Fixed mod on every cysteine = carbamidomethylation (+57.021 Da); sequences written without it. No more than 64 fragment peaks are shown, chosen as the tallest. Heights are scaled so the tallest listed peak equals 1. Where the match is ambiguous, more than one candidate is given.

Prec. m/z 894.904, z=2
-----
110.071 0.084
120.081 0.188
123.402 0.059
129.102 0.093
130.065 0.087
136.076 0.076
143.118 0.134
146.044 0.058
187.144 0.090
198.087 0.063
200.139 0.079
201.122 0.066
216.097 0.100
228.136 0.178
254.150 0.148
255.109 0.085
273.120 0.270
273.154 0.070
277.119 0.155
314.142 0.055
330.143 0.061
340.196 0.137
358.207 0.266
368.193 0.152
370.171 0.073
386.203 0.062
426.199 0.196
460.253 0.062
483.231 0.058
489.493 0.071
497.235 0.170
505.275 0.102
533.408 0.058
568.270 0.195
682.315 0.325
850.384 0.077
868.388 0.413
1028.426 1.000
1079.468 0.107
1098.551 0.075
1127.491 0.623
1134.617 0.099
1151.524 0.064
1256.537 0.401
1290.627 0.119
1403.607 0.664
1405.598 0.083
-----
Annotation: 120.081 immonium F | 129.102 y1-H2O | 198.087 b3-H2O | 216.097 b3 | 255.109 b4-H2O | 273.120 b4 | 358.207 a5 | 368.193 b5-H2O | 386.203 b5 | 497.235 y4 | 568.270 y5 | 682.315 y6 | 850.384 y7-H2O | 868.388 y7 | 1028.426 y8 | 1127.491 y9 | 1256.537 y10 | 1403.607 y11
Match: GTGGIFEVCWNARGDK with a sodium ion in place of a proton (+21.982 Da); the site is not settled
How sure: highly likely, 90%
Measured neutral mass: 1787.793 Da

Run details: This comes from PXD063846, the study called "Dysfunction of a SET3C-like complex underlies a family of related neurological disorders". Species of origin: Mus musculus. The sample: strain: Flp-In T-REx 293; material: cells; genotype: TBLR1 knockout; treatment: bait: wild-type TBLR1-mCherry. The protein sample was treated with trypsin for digestion. The peptide ions were fragmented by HCD.